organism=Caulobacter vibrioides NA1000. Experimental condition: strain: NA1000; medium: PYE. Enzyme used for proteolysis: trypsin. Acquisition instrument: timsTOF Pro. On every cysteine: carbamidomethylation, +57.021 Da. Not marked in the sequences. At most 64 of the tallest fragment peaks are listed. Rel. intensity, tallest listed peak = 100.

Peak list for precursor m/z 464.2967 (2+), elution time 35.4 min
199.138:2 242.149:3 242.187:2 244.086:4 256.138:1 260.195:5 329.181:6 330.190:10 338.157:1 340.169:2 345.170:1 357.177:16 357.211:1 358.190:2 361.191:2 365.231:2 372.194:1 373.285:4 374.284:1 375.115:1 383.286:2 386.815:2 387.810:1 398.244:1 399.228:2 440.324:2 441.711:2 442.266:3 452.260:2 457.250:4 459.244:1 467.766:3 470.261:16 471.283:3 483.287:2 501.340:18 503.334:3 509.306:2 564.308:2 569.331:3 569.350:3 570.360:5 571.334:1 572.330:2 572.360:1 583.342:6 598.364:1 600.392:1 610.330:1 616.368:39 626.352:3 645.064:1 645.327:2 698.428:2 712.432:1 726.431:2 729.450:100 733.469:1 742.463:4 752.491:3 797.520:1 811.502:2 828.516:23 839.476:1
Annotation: y2 +LK (260.195), y3 +I (373.285), y5 +GA (501.340), y6 +D (616.368), y7 +L (729.450), y7 2+ (365.231), y8 +V (828.516), y2-H2O (242.187), y6-H2O (598.364), y7-NH3 (712.432), y8-NH3 (811.502), GAI internal (242.149), LDGA internal (357.177)
Best hit: VVLDGAILK
Reliability: 0.99
PTMs: none
Precursor error: -1.3 ppm
Explained intensity: 62%
Precursor neutral mass: 926.579 Da
Order taken from the database: G5-A6, L8-K9